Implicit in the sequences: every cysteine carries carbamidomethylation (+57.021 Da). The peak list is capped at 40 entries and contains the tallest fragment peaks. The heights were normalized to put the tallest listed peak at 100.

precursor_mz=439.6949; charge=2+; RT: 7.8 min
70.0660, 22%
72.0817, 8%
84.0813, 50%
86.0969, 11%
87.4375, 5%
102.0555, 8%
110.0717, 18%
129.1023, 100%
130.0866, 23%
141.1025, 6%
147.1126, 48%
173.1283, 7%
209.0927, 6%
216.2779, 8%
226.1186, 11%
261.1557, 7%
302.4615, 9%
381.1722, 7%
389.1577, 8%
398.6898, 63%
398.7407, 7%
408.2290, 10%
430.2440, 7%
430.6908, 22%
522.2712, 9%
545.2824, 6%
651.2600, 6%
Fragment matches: 84.0813: Imm-K-NH3, 102.0555: a1+, 110.0717: Imm-H, 129.1023: y1-H2O+, 130.0866: y1-NH3+, 147.1126: y1+, 261.1557: y2+, 408.2290: y3+, 430.6908: p-H2O++, 545.2824: y4+
Likeliest peptide: EGM(ox)HFNK
Chance of being right: 0.99
Lower-ranked matches: n/a
Elemental formula: C37H55N11O12S; Monoisotopic mass: 877.3752 Da; Mass error: +0.0 ppm; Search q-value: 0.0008; Protein match: Uncharacterized protein (A0A7M7TCF4); Position in protein: 608-614

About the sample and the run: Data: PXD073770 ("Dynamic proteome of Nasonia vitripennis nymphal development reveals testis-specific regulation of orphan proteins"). Derived from Nasonia vitripennis. Protein cleavage by trypsin. Mass spectrometer: Q Exactive HF.